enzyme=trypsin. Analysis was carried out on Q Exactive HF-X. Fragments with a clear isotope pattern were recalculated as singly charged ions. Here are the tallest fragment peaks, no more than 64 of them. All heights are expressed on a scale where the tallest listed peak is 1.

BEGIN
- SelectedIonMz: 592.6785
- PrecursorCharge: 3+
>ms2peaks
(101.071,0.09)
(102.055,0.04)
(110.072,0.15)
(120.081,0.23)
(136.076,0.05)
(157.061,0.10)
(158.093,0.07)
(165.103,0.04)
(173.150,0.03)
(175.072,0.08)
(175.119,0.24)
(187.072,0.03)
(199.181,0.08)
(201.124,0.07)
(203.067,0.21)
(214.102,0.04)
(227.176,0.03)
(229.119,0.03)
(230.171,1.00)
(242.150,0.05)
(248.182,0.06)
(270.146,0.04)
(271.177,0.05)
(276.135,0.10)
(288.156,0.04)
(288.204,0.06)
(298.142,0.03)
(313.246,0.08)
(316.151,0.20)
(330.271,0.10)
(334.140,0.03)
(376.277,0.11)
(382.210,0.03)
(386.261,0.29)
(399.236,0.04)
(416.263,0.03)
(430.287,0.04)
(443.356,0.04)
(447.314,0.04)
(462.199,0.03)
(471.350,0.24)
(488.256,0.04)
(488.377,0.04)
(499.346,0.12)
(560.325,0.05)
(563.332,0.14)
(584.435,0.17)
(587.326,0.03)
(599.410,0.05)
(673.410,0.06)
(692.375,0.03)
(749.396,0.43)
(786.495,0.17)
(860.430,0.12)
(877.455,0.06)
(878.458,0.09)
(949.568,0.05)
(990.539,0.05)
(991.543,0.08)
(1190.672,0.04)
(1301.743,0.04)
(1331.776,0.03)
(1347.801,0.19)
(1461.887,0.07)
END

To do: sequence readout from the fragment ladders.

The precursor at m/z 592.6785 with charge 3+ has a neutral mass of 1775.014 Da.

Starting from water plus a proton (19.018), the y series reads from the C-terminus:
y1 175.119: +156.101 = R
y2 288.204: +113.085 = L/I
y3 416.263: +128.059 = Q
y4 563.332: +147.069 = F
y5 692.375: +129.043 = E
y6 749.396: +57.021 = G
y7 877.455: +128.059 = Q
y8 990.539: +113.084 = L/I
y9 1347.801: +357.262 = K(+229.16)
Taking the last y ion from MH+ leaves 428.22 = an unresolved gap

The b ladder begins at 1.007 (a proton) and is read from the N-terminus:
b2 203.067: +202.060 = a gap that could be A + M, or D + S
b3 316.151: +113.084 = L/I
b5 786.495: +470.344 = a gap that could be K(+229.16) + L/I

Between the cleavages of b 316.151 and y 1347.801, by the precursor mass: 113.08 = L/I

Putting the steps together: (202.060 Da)LLK[TMT6plex]LQGEFQLR. This is not a full sequence. Read L as L or I.

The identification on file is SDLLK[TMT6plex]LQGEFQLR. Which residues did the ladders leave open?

202.060: SD, 202.059 by calculation
The whole peptide comes to 1775.014 Da, against 1775.014 measured.

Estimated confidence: 99%
Identified fragments: 101.071: immonium Q, 102.055: immonium E, 120.081: immonium F, 158.093: y1-NH3, 175.072: a2, 175.119: y1, 203.067: b2, 230.171: intact tag, 271.177: y2-NH3, 288.156: a3, 288.204: y2, 298.142: b3-H2O, 316.151: b3, 334.140: GEF internal, 399.236: y3-NH3, 416.263: y3, 462.199: QGEF internal, 563.332: y4, 584.435: LLK[TMT6plex] internal, 599.410: K[TMT6plex]LQ internal, 692.375: y5, 749.396: y6, 786.495: b5, 860.430: y7-NH3, 877.455: y7, 990.539: y8, 1347.801: y9